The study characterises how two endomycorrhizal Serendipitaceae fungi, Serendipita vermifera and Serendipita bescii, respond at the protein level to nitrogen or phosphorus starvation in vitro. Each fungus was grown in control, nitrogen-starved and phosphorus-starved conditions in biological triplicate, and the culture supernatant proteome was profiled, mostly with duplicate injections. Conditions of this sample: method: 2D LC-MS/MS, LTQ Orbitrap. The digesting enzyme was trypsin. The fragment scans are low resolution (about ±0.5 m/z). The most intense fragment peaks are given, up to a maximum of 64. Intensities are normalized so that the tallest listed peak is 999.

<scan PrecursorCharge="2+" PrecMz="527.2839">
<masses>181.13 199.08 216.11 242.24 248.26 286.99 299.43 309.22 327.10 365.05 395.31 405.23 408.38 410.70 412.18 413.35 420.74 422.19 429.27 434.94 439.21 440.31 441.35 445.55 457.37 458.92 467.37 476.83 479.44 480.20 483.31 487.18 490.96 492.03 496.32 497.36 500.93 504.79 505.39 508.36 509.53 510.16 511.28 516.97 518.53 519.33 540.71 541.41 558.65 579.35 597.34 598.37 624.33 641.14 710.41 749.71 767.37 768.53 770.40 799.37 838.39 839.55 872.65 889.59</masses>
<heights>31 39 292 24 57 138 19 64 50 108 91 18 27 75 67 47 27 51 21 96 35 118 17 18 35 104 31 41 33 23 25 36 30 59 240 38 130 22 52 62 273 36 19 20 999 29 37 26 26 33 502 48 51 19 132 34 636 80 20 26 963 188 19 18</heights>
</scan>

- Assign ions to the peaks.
  y2+ at 248.26, y3+ at 395.31, y4+ at 496.32, y5+ at 597.34, y6+ at 710.41, y7+ at 767.37, y8+ at 838.39, b2+ at 216.11, b3+ at 286.99, b5+ at 457.37, y5-H2O+ at 579.35, b2-NH3+ at 199.08, b4-NH3+ at 327.10, b5-H2O+ at 439.21, b5-NH3+ at 440.31, b6-NH3+ at 541.41, a5+ at 429.27, p-H2O++ at 518.53, b5-NH3+ 13C at 441.35, y4+ 13C at 497.36, y5+ 13C at 598.37, y7+ 13C at 768.53, y8+ 13C at 839.55

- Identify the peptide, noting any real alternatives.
  TNAGLTTFTK, very strong